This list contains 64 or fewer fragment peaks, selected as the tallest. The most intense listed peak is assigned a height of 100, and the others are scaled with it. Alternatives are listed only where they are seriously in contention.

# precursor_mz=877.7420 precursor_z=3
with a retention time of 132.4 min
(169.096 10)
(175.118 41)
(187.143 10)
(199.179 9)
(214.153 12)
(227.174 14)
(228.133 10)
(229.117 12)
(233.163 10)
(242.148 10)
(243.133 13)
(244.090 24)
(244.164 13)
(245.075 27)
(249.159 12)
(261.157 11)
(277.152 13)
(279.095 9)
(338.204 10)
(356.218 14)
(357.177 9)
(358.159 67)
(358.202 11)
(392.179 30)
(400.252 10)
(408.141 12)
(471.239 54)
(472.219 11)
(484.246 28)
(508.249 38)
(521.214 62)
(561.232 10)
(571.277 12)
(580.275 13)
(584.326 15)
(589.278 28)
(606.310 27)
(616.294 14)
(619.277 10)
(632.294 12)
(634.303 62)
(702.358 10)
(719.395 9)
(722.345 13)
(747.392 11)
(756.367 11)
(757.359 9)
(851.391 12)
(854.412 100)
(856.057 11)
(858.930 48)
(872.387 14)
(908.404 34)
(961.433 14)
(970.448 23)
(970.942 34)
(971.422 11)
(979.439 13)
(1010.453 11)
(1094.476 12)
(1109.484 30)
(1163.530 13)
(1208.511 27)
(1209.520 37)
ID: LGTEGAYPPYNFINDAGEVDGFER, probability 0.90
PTMs: none; Calculated mass: 2630.1925 Da; Precursor error: +4.4 ppm; Intensity explained: 24%
Interpreted peaks: 175.118 (y1), 244.164 (a3), 508.249 (y4), 722.345 (y6), 851.391 (y7), 908.404 (y8), 961.433 (y9-H2O), 970.448 (y17^2), 970.942 (y17^2 isotope), 979.439 (y9), 1094.476 (y10), 1163.530 (b11), 1208.511 (y11), 1209.520 (y11 isotope)

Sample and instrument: Digestion was done with trypsin. Instrument: Q Exactive.